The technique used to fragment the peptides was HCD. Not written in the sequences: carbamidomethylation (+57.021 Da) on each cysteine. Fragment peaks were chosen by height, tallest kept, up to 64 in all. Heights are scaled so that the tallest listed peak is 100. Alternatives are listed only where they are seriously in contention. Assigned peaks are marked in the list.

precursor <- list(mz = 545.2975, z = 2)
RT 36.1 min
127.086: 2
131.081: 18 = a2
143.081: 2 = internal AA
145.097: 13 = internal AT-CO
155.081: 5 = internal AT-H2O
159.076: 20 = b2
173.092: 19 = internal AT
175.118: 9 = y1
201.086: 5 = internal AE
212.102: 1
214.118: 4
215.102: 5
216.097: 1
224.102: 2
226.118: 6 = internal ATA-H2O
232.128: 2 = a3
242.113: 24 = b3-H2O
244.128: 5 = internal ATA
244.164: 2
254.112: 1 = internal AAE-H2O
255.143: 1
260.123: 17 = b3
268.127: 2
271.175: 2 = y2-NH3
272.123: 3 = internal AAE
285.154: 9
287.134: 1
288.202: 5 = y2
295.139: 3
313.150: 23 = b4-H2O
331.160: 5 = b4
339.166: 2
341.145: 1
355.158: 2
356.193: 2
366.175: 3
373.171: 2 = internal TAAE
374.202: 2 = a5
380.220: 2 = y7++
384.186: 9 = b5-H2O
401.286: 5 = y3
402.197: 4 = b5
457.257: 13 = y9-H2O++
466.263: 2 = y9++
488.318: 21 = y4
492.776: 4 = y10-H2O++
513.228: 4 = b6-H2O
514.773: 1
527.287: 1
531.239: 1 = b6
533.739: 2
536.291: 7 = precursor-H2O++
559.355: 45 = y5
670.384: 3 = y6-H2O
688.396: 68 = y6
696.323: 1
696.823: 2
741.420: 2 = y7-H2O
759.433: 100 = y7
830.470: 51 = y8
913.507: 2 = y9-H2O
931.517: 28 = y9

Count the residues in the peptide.
11 residues.

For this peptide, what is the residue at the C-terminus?
R, that is, arginine.

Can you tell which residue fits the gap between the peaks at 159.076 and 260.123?
Observed difference: 101.047. Matching residue: threonine (T). Residue mass: 101.048.

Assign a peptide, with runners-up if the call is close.
SATAAEASLLR
Estimated confidence: high

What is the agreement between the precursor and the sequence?
Calculation gives m/z 545.2986, hence an error of -2.0 ppm.